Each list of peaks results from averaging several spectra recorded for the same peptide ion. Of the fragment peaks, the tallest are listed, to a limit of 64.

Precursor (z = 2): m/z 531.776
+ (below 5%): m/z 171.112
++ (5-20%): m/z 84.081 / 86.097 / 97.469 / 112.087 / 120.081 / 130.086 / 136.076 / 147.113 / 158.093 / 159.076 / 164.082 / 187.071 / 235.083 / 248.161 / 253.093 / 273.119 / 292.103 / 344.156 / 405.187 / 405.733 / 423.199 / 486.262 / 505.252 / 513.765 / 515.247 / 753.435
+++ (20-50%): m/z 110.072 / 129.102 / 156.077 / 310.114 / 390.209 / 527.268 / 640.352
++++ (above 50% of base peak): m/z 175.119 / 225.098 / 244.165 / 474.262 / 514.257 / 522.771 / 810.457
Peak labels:
175.119 → y1
390.209 → y4
527.268 → y5
640.352 → y6
753.435 → y7
810.457 → y8
405.733 → y8++
474.262 → y9++
253.093 → b2
310.114 → b3
423.199 → b4
158.093 → y1-NH3
235.083 → b2-H2O
292.103 → b3-H2O
405.187 → b4-H2O
225.098 → a2
522.771 → p-H2O++
171.112 → int(GL)
86.097 → immonium L/I
110.072 → immonium H
112.087 → immonium R-NH3
Candidate sequences:
1. N[Deamidated]HGLLHSGAR [0.99]
Modified residues: deamidation on N1; Formula: C44H71N17O14; Cleavages seen: 7 of 9; Protein: Anaerobic glycerol-3-phosphate dehydrogenase subunit A (glpA, P0A9C0); Species: Escherichia coli

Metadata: The sample under study is from Escherichia coli. Fragmentation used: HCD.